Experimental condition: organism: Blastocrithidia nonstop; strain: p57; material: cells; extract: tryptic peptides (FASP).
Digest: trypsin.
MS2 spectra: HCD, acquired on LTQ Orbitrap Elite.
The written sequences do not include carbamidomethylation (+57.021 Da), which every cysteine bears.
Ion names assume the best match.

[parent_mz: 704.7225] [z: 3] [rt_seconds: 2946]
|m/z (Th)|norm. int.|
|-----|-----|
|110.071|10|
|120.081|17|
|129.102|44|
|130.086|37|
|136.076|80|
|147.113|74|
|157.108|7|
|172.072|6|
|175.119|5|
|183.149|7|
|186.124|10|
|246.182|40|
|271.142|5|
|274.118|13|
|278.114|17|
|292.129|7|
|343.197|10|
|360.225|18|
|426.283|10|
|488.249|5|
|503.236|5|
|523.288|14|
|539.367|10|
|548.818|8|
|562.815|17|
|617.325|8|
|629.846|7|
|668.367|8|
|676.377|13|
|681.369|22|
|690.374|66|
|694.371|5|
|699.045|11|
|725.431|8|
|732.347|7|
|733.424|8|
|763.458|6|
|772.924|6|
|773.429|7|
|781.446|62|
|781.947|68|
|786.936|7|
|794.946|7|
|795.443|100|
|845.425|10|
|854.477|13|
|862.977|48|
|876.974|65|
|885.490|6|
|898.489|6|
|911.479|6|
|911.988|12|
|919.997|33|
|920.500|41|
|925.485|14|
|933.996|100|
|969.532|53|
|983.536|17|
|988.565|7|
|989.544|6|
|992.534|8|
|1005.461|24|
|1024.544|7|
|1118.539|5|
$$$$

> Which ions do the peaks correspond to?
- 147.11: y1 +K
- 246.18: y2 +V
- 360.23: y3 +N
- 523.29: y4 +Y
- 733.42: y6 +PI
- 629.85: y11^2
- 694.37: y12^2 +E
- 426.28: b4
- 539.37: b5 +I
- 725.43: b7 +GE
- 854.48: b8 +E
- 562.82: b10^2 +NR
- 690.37: b13^2 +PGT
- 795.44: b15^2 +PI
- 876.97: b16^2 +Y
- 934.00: b17^2 +N
- 983.54: b18^2 +V
- 129.10: y1-18
- 130.09: y1-17
- 343.20: y3-17
- 969.53: y18-18^2
- 681.37: b13-18^2
- 786.94: b15-17^2
- 925.49: b17-17^2
- 699.05: precursor-17^3
- 278.11: YN internal
- 488.25: PIYN internal
- 136.08: Imm-Y

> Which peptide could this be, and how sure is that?
* RGVIIGEENRPGTPIYNVK, firm